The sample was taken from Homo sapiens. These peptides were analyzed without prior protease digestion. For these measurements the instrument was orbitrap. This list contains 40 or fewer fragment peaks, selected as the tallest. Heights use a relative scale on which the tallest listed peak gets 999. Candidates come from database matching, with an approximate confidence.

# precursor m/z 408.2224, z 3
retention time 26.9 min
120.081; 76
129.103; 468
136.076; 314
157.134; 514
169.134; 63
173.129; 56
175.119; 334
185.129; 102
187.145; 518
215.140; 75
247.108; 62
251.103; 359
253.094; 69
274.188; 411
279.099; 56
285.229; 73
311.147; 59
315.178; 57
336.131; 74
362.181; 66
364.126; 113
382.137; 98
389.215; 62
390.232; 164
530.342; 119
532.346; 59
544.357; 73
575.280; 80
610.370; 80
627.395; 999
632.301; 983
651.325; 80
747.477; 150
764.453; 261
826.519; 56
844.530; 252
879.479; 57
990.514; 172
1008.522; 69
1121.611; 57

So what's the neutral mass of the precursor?
That works out to 1221.645 Da: (m/z − 1.00728) × 3.

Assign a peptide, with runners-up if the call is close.
TLEDHPNIKR (prob. 99%)

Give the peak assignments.
627.395 y5; 187.145 a2; 175.119 y1; 764.453 y6; 990.514 y8-18; 530.342 y4; 364.126 int(EDH-18); 382.137 int(EDH); 610.370 y5-17; 215.140 b2; 1008.522 y8; 1121.611 y9; 879.479 y7

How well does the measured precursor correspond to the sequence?
Against the calculated m/z of 408.2228, the error is -1.0 ppm.